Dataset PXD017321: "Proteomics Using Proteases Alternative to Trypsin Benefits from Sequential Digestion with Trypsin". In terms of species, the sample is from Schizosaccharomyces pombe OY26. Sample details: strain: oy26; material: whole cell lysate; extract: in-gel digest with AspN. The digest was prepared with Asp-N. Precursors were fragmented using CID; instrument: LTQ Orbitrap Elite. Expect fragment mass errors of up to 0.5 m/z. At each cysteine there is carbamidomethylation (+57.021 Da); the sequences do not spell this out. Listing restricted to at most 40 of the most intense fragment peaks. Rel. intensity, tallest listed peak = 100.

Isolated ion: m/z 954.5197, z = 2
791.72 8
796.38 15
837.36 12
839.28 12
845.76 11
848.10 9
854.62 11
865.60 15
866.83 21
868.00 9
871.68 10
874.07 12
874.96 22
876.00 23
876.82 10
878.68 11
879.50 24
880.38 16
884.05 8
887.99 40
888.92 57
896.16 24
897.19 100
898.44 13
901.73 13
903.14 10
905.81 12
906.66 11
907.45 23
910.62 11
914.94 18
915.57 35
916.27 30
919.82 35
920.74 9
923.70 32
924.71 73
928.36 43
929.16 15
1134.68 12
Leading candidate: DAKFRRNQKFANRGTV
Est. probability: 80%
Interpreted peaks: 897.19 = y15^2, 1134.68 = y10